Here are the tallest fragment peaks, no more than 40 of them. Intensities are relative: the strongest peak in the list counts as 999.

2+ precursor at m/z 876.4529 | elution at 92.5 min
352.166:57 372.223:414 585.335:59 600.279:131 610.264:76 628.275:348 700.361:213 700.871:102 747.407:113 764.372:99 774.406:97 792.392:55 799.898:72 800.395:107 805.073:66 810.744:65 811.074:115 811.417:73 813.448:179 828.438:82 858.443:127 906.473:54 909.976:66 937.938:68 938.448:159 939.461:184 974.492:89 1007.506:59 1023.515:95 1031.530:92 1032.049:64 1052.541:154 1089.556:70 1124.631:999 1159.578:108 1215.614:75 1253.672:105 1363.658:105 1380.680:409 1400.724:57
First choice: GFFFEPTLIDNVPQK (0.99)
Molecular formula: C84H122N18O23; Mass error: -1.0 ppm; Share of listed intensity explained: 65%; Bond coverage: 8 of 14; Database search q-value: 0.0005; Observed mass: 1750.891 Da
Fragment matches: y3 = 372.223 | y5 = 585.335 | y6 = 700.361 | y7 = 813.448 | y10 = 1124.631 | y11 = 1253.672 | y12 = 1400.724 | y12++ = 700.871 | y13++ = 774.406 | b3 = 352.166 | b5 = 628.275 | b8 = 939.461 | b9 = 1052.541 | b12 = 1380.680 | b5-H2O = 610.264 | b12-NH3 = 1363.658 | a5 = 600.279

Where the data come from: Sample conditions: organism: acid mine drainage microbial community; material: biofilm; time: time point 0; setting: laboratory bioreactor, 40 °C, aerobic. The peptides result from digestion with trypsin. These are CID spectra acquired on LTQ Orbitrap Velos.